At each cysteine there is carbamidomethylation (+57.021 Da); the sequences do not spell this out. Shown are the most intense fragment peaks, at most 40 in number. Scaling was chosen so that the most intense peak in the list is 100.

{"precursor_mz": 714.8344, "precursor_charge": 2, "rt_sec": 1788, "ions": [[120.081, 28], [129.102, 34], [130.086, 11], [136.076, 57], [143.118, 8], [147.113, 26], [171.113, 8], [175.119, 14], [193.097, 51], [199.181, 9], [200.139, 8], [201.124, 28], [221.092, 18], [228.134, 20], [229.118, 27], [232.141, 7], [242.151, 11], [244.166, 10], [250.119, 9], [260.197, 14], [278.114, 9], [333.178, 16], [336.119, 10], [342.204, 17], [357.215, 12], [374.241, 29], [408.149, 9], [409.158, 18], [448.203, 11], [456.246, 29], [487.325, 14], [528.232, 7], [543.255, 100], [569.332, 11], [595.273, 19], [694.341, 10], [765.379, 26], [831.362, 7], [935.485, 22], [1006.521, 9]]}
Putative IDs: {"GYDSAGIAVFDGEK": 0.99}
Explained intensity: 46%
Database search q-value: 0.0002
Measured neutral mass: 1427.654 Da
Assigned peaks:
ion	m/z
y(1)	147.113
y(3)	333.178
y(4)	448.203
y(5)	595.273
y(6)	694.341
y(7)	765.379
y(9)	935.485
y(10)	1006.521
b(2)	221.092
b(3)	336.119
y(1)-H2O	129.102
y(1)-NH3	130.086
a(2)	193.097
internal AGI	242.151
imm(F)	120.081
imm(Y)	136.076

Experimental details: Cleavage enzyme: trypsin. Fragmentation was carried out by HCD, with Q Exactive HF as the instrument.